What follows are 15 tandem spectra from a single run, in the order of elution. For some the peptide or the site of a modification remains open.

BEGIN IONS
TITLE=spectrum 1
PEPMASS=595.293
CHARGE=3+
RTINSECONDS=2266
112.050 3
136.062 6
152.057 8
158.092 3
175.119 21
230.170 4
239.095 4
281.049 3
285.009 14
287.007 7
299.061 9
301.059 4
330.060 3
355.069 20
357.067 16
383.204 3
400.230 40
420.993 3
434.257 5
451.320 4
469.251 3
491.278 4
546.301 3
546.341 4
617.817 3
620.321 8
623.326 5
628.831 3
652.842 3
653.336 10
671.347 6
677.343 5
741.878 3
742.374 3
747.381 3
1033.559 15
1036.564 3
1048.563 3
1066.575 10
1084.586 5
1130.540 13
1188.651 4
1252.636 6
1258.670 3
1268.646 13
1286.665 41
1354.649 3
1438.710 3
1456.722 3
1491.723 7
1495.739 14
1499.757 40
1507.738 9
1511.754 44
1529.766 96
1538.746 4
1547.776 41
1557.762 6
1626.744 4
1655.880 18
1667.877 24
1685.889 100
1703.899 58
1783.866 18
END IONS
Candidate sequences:
#1 [+304.2071]-EGEGSLRPSS[+79.9663]PQR [0.90]
#2 [+304.2071]-EGEGS[+79.9663]LRPSSPQR [0.05]
Explained peaks, assuming the first:
ion	m/z
y1-NH3	158.09
y1	175.12
y3-NH3	383.20
y3	400.23
b1	434.26
y4-H3PO4	469.25
b2	491.28
b3	620.32
y6-H3PO4	653.34
b4	677.34
b7	1033.56
y10-H3PO4	1066.58
y12-H3PO4	1252.64
b10-H3PO4	1286.67
precursor	1783.87

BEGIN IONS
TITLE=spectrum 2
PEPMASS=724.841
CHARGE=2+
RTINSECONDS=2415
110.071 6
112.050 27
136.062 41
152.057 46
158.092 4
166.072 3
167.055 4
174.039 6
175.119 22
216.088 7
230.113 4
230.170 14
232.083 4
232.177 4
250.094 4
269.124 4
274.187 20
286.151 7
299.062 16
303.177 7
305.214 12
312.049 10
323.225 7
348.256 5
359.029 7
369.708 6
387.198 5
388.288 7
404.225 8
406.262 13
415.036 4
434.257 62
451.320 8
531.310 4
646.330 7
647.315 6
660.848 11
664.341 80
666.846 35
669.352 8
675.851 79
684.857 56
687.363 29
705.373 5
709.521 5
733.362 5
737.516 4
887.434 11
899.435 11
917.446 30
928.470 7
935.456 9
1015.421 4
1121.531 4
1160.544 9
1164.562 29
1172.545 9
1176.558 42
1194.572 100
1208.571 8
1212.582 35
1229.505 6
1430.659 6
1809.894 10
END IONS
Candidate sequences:
#1 [+304.2071]-EPSS[+79.9663]PYTQR [0.90]
#2 [+304.2071]-EPS[+79.9663]SPYTQR [0.10]
Explained peaks, assuming the first:
ion	m/z
y1-NH3	158.09
y1	175.12
y2-NH3	286.15
y2	303.18
intact tag	305.21
y3-NH3	387.20
y3	404.23
a1	406.26
b1	434.26
b2	531.31
y5-H2O	646.33
y5-NH3	647.32
y5	664.34
precursor-H3PO4 2+	675.85
b4-H3PO4	687.36
y6-H3PO4	733.36
y8-H3PO4	917.45
y8	1015.42

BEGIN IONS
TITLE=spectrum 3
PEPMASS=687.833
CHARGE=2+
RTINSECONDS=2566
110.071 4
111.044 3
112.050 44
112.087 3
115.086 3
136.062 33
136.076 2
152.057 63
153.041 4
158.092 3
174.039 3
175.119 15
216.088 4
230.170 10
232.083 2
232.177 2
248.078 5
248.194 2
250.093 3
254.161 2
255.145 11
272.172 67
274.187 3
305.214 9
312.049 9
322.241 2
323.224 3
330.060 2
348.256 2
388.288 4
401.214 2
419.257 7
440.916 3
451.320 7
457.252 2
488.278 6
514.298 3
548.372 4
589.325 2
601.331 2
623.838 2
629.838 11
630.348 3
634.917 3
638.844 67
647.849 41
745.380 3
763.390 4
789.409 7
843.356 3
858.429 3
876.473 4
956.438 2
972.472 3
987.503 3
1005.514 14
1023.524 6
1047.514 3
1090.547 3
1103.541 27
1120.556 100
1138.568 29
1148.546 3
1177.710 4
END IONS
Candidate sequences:
#1 [+304.2071]-NS[+79.9663]TSSIEPR [0.98]
Explained peaks:
ion	m/z
Imm-R-NH3	112.09
y1-NH3	158.09
y1	175.12
y2-H2O	254.16
y2-NH3	255.15
y2	272.17
intact tag	305.21
y3	401.21
b1	419.26
b2-H3PO4	488.28
y4	514.30
b3-H3PO4	589.33
y5	601.33
precursor-H3PO4 2+	638.84
b5-H3PO4	763.39
y7	789.41
b5-H2O	843.36
y8-H3PO4	858.43
b6-H3PO4	876.47
b6-H2O	956.44
b7-H3PO4	1005.51

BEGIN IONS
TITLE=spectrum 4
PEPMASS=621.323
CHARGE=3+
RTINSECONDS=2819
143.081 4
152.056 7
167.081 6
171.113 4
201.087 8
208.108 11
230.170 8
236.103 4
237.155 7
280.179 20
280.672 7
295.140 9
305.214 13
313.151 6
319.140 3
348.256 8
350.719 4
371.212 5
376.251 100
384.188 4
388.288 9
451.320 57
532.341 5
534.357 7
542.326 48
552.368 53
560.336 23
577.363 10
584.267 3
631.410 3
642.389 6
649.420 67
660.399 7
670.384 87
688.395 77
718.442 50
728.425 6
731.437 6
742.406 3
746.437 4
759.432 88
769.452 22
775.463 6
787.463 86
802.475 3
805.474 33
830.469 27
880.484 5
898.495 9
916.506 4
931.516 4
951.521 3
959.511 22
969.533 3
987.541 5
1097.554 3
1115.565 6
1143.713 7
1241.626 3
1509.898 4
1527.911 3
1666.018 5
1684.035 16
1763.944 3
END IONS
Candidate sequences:
#1 [+304.2071]-APSQAAESS[+79.9663]PTK[+304.2071] [0.90]
#2 [+304.2071]-APSQAAES[+79.9663]SPTK[+304.2071] [0.05]
Explained peaks, assuming the first:
ion	m/z
internal AA	143.08
internal AE	201.09
internal PSQ-H2O	295.14
intact tag	305.21
internal PSQ	313.15
a1	348.26
b1	376.25
internal PSQA	384.19
y1	451.32
a3	532.34
y2-H2O	534.36
b3-H2O	542.33
y2	552.37
b3	560.34
internal PSQAAE	584.27
y3-H2O	631.41
y3	649.42
a4	660.40
b4-H2O	670.38
b4	688.40
y4-H3PO4	718.44
a5	731.44
b5-NH3	742.41
b5	759.43
a6	802.48
y5-H3PO4	805.47
b6	830.47
a7	931.52
b7	959.51
b9-H3PO4	1115.57

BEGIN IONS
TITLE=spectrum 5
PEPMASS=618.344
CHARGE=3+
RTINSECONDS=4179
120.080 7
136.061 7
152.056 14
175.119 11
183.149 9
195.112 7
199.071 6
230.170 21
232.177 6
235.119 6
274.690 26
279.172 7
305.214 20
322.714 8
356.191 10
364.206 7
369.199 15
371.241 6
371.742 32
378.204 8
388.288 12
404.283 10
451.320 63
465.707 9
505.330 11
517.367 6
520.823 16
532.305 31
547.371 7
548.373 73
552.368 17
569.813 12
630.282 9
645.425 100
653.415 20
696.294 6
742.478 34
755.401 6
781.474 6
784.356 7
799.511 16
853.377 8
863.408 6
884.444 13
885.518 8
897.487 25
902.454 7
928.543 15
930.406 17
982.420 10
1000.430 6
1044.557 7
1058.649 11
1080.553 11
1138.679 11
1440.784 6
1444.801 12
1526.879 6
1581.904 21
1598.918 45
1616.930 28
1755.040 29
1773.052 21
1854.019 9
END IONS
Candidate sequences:
#1 [+304.2071]-RSS[+79.9663]PIFQTTK[+304.2071] [0.80]
#2 [+304.2071]-RS[+79.9663]SPIFQTTK[+304.2071] [0.10]
Explained peaks, assuming the first:
ion	m/z
Imm-F	120.08
intact tag	305.21
y1	451.32
y2	552.37
y3	653.42
y4	781.47
y5	928.54
y7	1138.68

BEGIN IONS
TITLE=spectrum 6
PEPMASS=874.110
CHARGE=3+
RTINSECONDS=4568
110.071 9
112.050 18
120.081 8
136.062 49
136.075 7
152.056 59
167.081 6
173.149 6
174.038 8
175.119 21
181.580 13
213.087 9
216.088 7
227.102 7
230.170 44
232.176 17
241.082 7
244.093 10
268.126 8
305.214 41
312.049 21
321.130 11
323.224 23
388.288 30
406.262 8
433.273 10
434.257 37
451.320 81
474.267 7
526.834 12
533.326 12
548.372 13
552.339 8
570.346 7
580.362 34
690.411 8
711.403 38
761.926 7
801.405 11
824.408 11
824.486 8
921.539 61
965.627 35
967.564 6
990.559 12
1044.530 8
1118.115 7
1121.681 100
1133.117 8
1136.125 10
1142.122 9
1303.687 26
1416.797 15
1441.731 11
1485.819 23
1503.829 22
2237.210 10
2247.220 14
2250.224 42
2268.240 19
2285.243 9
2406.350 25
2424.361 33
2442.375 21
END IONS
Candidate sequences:
#1 [+304.2071]-EVK[+304.2071]SS[+79.9663]PSES[+79.9663]PLMEK[+304.2071] [0.75]
#2 [+304.2071]-EVK[+304.2071]SSPS[+79.9663]ES[+79.9663]PLMEK[+304.2071] [0.10]
#3 [+304.2071]-EVK[+304.2071]SS[+79.9663]PS[+79.9663]ESPLMEK[+304.2071] [0.10]
Explained peaks, assuming the first:
ion	m/z
intact tag	305.21
a1	406.26
b1	434.26
y1	451.32
b4 2+	526.83
b2	533.33
y2	580.36
y3	711.40
b9-H3PO4 2+	801.41
y4	824.49
y5	921.54
b3	965.63
y6-H3PO4	990.56
b5-H3PO4	1121.68
y9-H3PO4	1303.69

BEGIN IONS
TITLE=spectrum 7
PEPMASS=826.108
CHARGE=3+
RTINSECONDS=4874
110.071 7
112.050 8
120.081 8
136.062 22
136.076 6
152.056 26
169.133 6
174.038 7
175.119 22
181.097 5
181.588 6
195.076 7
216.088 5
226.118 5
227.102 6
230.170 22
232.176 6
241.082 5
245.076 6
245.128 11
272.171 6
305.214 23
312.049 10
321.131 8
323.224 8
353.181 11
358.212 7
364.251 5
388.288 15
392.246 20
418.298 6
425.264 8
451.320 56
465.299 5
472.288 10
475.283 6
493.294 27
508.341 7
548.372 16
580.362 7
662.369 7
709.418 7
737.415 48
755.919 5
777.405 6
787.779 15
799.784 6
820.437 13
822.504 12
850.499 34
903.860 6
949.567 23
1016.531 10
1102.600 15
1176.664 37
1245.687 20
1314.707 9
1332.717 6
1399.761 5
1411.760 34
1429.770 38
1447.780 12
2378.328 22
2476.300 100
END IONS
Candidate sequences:
#1 [+304.2071]-STPFIVPSS[+79.9663]PTEQGGRK[+304.2071] [0.95]
Explained peaks:
ion	m/z
Imm-F	120.08
intact tag	305.21
internal PFI	358.21
a1	364.25
b1	392.25
y5 2+	425.26
y1	451.32
a2	465.30
b2-H2O	475.28
b2	493.29
a4	709.42
b4	737.42
precursor-NH3 3+	820.44
a5	822.50
b5	850.50
b6	949.57
y8	1176.66
y9-H3PO4	1245.69
y10-H3PO4	1332.72
y11-H3PO4	1429.77
precursor	2476.30

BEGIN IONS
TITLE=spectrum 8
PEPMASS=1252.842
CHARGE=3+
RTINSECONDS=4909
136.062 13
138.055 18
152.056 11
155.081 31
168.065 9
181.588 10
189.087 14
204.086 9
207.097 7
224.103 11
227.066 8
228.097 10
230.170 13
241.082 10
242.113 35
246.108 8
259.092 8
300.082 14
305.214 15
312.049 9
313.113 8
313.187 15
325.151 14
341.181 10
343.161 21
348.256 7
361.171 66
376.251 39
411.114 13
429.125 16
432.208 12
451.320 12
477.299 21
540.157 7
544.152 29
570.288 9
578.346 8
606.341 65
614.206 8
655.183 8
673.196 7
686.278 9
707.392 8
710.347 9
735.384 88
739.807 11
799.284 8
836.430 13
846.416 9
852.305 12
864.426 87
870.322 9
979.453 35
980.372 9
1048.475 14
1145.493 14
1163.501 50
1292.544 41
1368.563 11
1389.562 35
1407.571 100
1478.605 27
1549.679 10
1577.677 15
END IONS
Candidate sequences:
#1 [+304.2071]-ATEEEDS[+79.9663]DEDAVLAPS[+79.9663]GVTGAGTGDEGDGQAPGST [0.40]
#2 [+304.2071]-ATEEEDS[+79.9663]DEDAVLAPSGVTGAGT[+79.9663]GDEGDGQAPGST [0.25]
#3 [+304.2071]-ATEEEDS[+79.9663]DEDAVLAPSGVT[+79.9663]GAGTGDEGDGQAPGST [0.20]
Explained peaks, assuming the first:
ion	m/z
internal PG	155.08
y2-H2O	189.09
y2	207.10
internal PGS-H2O	224.10
internal EE-H2O	241.08
internal PGS	242.11
y3-H2O	246.11
internal EE	259.09
intact tag	305.21
y4-H2O	343.16
a1	348.26
y4	361.17
b1	376.25
y5	432.21
b2	477.30
a3	578.35
b3	606.34
a4	707.39
b4	735.38
a5	836.43
b5-H2O	846.42
b5	864.43
b6	979.45
b7-H3PO4	1048.48
b8-H3PO4	1163.50
b9-H3PO4	1292.54
b10-H3PO4	1407.57
b11-H3PO4	1478.61
b12-H3PO4	1577.68

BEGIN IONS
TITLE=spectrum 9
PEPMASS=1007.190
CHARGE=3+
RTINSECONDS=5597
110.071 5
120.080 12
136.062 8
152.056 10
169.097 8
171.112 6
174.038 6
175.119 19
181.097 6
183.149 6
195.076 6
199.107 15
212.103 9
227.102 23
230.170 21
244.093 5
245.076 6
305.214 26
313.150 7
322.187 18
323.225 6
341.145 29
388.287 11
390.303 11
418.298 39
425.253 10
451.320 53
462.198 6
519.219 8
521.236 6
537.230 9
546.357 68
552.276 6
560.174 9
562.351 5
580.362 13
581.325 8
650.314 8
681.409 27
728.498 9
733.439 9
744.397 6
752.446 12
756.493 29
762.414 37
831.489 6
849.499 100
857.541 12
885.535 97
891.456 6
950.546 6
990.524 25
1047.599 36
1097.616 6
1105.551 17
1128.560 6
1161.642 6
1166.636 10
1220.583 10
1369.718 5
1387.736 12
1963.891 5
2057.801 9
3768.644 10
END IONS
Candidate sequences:
#1 [+304.2071]-IQPLEPDS[+79.9663]PTGLPENPTPATEK[+304.2071] [0.95]
Explained peaks:
ion	m/z
internal PA	169.10
internal GL	171.11
internal PT-H2O	181.10
internal PT	199.11
internal NP	212.10
internal EP	227.10
internal EN	244.09
intact tag	305.21
internal NPT	313.15
internal PEN	341.15
a1	390.30
b1	418.30
y5 2+	425.25
y1	451.32
b2	546.36
y2-H2O	562.35
y2	580.36
y8 2+	581.33
y3	681.41
a4	728.50
y4	752.45
b4	756.49
y5-H2O	831.49
y5	849.50
a5	857.54
b5	885.54
y6	950.55
y7	1047.60
b7	1097.62
y8	1161.64
b8-H3PO4	1166.64
y10-H2O	1369.72
y10	1387.74

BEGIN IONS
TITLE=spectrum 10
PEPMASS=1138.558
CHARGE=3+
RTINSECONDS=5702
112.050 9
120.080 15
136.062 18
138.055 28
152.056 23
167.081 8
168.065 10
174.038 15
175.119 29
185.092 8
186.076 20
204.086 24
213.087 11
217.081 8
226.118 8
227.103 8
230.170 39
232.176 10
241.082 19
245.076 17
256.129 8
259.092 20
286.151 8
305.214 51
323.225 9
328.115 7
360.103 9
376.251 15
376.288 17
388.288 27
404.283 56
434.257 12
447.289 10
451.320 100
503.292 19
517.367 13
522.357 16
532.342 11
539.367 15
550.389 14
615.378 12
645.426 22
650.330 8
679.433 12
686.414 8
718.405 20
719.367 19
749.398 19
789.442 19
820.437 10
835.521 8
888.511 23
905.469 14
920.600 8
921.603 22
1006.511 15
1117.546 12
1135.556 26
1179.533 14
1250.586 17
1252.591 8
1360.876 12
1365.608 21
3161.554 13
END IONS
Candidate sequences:
#1 [+304.2071]-VLQK[+304.2071]PSVFGS[+79.9663]DSDDDETSVSESLQR [0.55]
#2 [+304.2071]-VLQK[+304.2071]PSVFGSDS[+79.9663]DDDETSVSESLQR [0.40]
Explained peaks, assuming the first:
ion	m/z
Imm-F	120.08
y1	175.12
y2-NH3	286.15
intact tag	305.21
internal DDE	360.10
a1	376.29
b1	404.28
y4	503.29
b2	517.37
b4 2+	539.37
b3	645.43
y6	719.37
y8	905.47
y9	1006.51
y10-H2O	1117.55
y10	1135.56
y11	1250.59
b7	1360.88
y12	1365.61

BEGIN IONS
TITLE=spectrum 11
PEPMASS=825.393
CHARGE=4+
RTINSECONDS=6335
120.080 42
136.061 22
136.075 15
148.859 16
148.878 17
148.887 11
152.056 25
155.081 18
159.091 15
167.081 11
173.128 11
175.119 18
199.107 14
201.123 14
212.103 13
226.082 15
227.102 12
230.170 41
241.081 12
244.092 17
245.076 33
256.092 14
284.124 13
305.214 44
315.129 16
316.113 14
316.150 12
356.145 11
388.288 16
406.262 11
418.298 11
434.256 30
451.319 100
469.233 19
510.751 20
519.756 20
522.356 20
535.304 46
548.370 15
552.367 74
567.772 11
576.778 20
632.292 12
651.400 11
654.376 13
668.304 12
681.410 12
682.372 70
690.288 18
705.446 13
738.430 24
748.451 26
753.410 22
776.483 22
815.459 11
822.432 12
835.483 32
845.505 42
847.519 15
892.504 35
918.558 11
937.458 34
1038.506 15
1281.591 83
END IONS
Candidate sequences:
#1 [+304.2071]-ETFAS[+79.9663]DTNEALASLDEAQEGPGETK[+304.2071] [0.95]
Explained peaks:
ion	m/z
Imm-F	120.08
internal GP	155.08
internal SL-CO	173.13
internal SL	201.12
internal GPG	212.10
internal NE-H2O	226.08
internal NE	244.09
internal DE	245.08
internal EGP	284.12
intact tag	305.21
internal NEA	315.13
internal DEA	316.11
internal SLD	316.15
a1	406.26
b1	434.26
y1	451.32
b2	535.30
y2	552.37
a3	654.38
y3	681.41
b3	682.37
y4	738.43
b4	753.41
b5-H3PO4	822.43
y5	835.48
y6	892.50
b6-H3PO4	937.46
b7-H3PO4	1038.51
b9-H3PO4	1281.59

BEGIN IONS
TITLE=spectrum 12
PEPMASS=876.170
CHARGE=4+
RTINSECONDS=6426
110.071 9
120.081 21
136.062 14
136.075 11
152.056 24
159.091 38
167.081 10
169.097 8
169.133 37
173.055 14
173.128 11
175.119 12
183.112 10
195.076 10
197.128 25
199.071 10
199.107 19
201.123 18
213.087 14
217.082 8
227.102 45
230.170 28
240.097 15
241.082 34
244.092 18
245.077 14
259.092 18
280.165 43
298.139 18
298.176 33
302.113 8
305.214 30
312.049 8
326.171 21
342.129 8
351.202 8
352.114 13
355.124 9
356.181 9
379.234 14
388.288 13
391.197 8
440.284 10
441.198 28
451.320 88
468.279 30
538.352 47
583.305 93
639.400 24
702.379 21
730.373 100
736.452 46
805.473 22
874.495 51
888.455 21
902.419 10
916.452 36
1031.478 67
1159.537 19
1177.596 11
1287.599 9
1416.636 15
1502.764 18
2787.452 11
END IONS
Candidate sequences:
#1 [+304.2071]-YDFWDQQEPVTVAPEVDTSSS[+79.9663]PTSK[+304.2071] [0.90]
Explained peaks:
ion	m/z
Imm-F	120.08
Imm-Y	136.08
Imm-W	159.09
internal AP	169.10
internal PV-CO	169.13
internal VT-CO	173.13
internal VT-H2O	183.11
internal PV	197.13
internal DT-H2O	199.07
internal PT	199.11
internal VT	201.12
internal DT	217.08
internal EP	227.10
internal DQ	244.09
internal PVT-H2O	280.17
internal APE	298.14
internal PVT	298.18
internal WD	302.11
intact tag	305.21
internal EPV	326.17
a1	440.28
internal PEVD	441.20
y1	451.32
b1	468.28
y2	538.35
b2	583.31
y3	639.40
a3	702.38
b3	730.37
y4	736.45
y5-H3PO4	805.47
a4	888.46
b4	916.45
b5	1031.48
b6	1159.54
b7	1287.60
b8	1416.64

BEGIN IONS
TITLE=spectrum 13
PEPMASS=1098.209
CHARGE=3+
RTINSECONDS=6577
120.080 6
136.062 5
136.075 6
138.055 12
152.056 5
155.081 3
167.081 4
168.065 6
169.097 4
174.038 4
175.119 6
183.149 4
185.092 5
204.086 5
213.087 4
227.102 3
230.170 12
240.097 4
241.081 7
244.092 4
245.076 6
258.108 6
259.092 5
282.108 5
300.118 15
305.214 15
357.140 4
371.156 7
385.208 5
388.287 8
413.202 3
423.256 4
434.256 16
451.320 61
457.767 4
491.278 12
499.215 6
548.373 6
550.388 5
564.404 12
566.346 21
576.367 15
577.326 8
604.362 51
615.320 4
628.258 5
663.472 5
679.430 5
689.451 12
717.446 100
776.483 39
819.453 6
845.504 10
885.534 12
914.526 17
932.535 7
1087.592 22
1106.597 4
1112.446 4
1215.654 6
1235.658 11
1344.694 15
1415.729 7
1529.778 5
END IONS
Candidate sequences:
#1 [+304.2071]-EGLLPASDQEAGGPSDIFSSSS[+79.9663]PLDK[+304.2071] [0.98]
Explained peaks:
ion	m/z
Imm-F	120.08
internal GP	155.08
internal PS-H2O	167.08
internal PA	169.10
internal PS	185.09
internal QE-H2O	240.10
internal DQ	244.09
internal QE	258.11
internal PSD-H2O	282.11
internal PSD	300.12
intact tag	305.21
internal GPSD	357.14
internal PASD	371.16
internal PSDI	413.20
y5-H3PO4 2+	423.26
b1	434.26
y1	451.32
b2	491.28
internal PASDQ	499.22
y2	566.35
a3	576.37
b3	604.36
internal PASDQE	628.26
y3	679.43
a4	689.45
b4	717.45
y4	776.48
y5-H3PO4	845.50
b6	885.53
y6-H3PO4	932.54
b8	1087.59
y8-H3PO4	1106.60
b9	1215.65
b10	1344.69
b11	1415.73
b13	1529.78

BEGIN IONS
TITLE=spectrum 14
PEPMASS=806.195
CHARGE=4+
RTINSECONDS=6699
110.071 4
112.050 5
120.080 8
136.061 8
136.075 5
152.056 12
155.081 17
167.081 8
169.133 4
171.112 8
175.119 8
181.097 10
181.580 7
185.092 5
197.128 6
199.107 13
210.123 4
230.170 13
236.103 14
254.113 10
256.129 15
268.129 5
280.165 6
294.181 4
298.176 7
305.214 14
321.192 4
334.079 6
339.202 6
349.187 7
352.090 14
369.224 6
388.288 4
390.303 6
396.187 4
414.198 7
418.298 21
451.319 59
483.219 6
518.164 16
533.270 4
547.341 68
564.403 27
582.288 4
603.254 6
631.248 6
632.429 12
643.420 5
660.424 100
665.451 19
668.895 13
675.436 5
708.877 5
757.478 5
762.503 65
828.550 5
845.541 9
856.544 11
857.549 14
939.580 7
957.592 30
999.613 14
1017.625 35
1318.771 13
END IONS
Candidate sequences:
#1 [+304.2071]-IEIPVTPTSQSVPSS[+79.9663]PSIPGTPTLK[+304.2071] [0.35]
#2 [+304.2071]-IEIPVTPTSQS[+79.9663]VPSSPSIPGTPTLK[+304.2071] [0.10]
#3 [+304.2071]-IEIPVTPTSQSVPSSPS[+79.9663]IPGTPTLK[+304.2071] [0.10]
#4 [+304.2071]-IEIPVTPTS[+79.9663]QSVPSSPSIPGTPTLK[+304.2071] [0.10]
Explained peaks, assuming the first:
ion	m/z
internal PG	155.08
internal PS-H2O	167.08
internal PV-CO	169.13
internal TP-CO	171.11
internal TP-H2O	181.10
internal PS	185.09
internal PV	197.13
internal TP	199.11
internal PGT	256.13
internal PVT-H2O	280.17
internal PVT	298.18
intact tag	305.21
internal PSS[+79.9663]-H2O	334.08
internal PSS[+79.9663]	352.09
a1	390.30
internal PTSQ	414.20
b1	418.30
y1	451.32
b2	547.34
y2	564.40
a3	632.43
b3	660.42
y3	665.45
b4	757.48
y4	762.50
a5	828.55
y5-H2O	845.54
b5	856.54
b6-H2O	939.58
b6	957.59
y7-H2O	999.61
y7	1017.63

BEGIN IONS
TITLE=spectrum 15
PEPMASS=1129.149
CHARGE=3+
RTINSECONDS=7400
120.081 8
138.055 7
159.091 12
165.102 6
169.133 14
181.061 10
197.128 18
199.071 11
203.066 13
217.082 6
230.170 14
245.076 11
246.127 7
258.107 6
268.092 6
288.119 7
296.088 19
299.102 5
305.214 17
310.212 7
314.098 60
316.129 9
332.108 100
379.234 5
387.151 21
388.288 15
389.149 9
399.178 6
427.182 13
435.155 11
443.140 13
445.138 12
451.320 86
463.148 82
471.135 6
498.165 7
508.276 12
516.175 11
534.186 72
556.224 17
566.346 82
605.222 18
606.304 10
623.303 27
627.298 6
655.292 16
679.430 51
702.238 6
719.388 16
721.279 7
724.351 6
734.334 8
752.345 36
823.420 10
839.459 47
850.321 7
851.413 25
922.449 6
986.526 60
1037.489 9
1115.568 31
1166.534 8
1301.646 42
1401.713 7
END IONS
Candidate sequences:
#1 [+42.0106]-SSDMAADES[+79.9663]EAPVLSEDEVWEFC[+57.0215]LDK[+304.2071] [0.55]
#2 [+42.0106]-SSDMAADESEAPVLS[+79.9663]EDEVWEFC[+57.0215]LDK[+304.2071] [0.35]
Explained peaks, assuming the first:
ion	m/z
Imm-F	120.08
Imm-W	159.09
internal PV-CO	169.13
internal PV	197.13
b2-H2O	199.07
internal SD	203.07
b2	217.08
internal DE	245.08
internal AAD	258.11
intact tag	305.21
internal PVL	310.21
b3-H2O	314.10
internal WE	316.13
b3	332.11
internal AADE	387.15
internal C[+57.0215]LD	389.15
a4	435.16
b4-H2O	445.14
y1	451.32
b4	463.15
b5-H2O	516.18
b5	534.19
y2	566.35
b6	605.22
y3	679.43
b7-H2O	702.24
y4	839.46
y5	986.53
y6	1115.57
y7	1301.65

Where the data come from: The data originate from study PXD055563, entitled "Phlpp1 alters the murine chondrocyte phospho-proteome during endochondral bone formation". Sample species: Mus musculus. The sample: material: chondrocytes; extract: phosphopeptide enriched (Fe-NTA); fraction: 06. Cleaved with trypsin. For these measurements the instrument was Orbitrap Fusion Lumos.